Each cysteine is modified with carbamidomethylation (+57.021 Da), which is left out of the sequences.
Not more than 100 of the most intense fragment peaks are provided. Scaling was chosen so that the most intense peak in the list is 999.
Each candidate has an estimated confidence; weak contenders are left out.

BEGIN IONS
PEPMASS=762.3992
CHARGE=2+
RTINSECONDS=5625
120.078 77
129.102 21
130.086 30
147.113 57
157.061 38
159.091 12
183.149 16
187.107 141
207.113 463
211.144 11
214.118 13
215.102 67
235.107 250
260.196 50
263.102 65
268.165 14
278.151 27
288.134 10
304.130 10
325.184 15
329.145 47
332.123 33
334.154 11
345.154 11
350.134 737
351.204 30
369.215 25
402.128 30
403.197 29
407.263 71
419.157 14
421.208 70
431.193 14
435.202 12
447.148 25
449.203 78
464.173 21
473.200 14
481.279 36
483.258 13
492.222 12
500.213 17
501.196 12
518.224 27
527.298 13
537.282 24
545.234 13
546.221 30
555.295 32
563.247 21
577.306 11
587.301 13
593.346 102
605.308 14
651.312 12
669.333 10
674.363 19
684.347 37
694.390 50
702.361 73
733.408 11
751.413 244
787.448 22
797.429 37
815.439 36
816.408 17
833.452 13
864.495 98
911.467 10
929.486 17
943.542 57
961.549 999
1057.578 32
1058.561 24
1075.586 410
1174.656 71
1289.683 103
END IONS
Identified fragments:
mz,ion
147.113,y1 +K
260.196,y2 +L
407.263,y3 +F
593.346,y4 +W
694.390,y5 +T
751.413,y6 +G
864.495,y7 +L
961.549,y8 +P
481.279,y8(2+)
1075.586,y9 +N
1174.656,y10 +V
1289.683,y11 +D
235.107,b2 +SF
350.134,b3 +D
449.203,b4 +V
563.247,b5 +N
129.102,y1-H2O
130.086,y1-NH3
733.408,y6-H2O
943.542,y8-H2O
1057.578,y9-H2O
1058.561,y9-NH3
332.123,b3-H2O
431.193,b4-H2O
545.234,b5-H2O
546.221,b5-NH3
207.113,a2
421.208,a4
183.149,int. PL-CO
187.107,int. DV-CO
211.144,int. PL
214.118,int. VN
215.102,int. DV
263.102,int. FD
268.165,int. PLG
288.134,int. TW
325.184,int. NPL
329.145,int. DVN
334.154,int. WF
345.154,int. GTW
369.215,int. PLGT
435.202,int. TWF
492.222,int. GTWF
555.295,int. PLGTW
702.361,int. PLGTWF
120.078,F immonium
159.091,W immonium
Interpretation: SFDVNPLGTWFLK
Assignment confidence: near certain
PTMs: none | Elemental formula: C74H106N16O19 | Calculated mass: 1522.7820 Da | Error: +1.2 ppm | Bond coverage: 11 of 12 | Protein match: PH domain-containing protein (SMACR_01261, A0A8S8ZXG5) | Residues: 974-986 | Taxon: Sordaria macrospora

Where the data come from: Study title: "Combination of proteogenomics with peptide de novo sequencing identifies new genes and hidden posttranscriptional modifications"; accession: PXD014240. Origin (species): Sordaria macrospora. Sample conditions: strain: R19027 (wild type); genotype: wild type; genome: PRJNA391581; material: mycelium; time: 7 days; medium: BMM liquid medium; method: trypsin digestion, pH 8. The proteins had been digested by trypsin.